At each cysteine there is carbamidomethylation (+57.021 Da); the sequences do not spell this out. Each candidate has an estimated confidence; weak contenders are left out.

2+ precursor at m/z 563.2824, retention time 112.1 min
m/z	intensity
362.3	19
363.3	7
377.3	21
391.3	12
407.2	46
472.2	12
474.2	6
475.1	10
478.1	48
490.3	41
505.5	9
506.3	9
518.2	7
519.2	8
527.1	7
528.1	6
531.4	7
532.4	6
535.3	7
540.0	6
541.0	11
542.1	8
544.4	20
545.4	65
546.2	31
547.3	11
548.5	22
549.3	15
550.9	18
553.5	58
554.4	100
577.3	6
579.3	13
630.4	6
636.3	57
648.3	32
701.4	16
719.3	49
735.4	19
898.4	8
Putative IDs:
- SFGVVSAAPFGS (90%)
Modified residues: none
Chemical formula: C52H76N12O16
Monoisotopic mass: 1124.5502 Da
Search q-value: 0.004
Measured neutral mass: 1124.550 Da
Peak identities:
mz,ion
391.3,b4
407.2,y4
472.2,b5-H2O
478.1,y5
490.3,b5
531.4,y6-H2O
549.3,y6
554.4,precursor-H2O++
577.3,b6
630.4,b7-H2O
636.3,y7
648.3,b7
701.4,b8-H2O
719.3,b8
735.4,y8

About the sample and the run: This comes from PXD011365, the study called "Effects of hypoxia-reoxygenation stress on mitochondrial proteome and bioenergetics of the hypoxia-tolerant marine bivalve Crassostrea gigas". Origin (species): Magallana gigas. Experimental condition: material: gill mitochondria; extract: phosphoprotein-enriched mitochondrial proteins. Digestion enzyme: trypsin. MS2 fragmentation method: CID. Expect fragment mass errors of up to 0.5 m/z.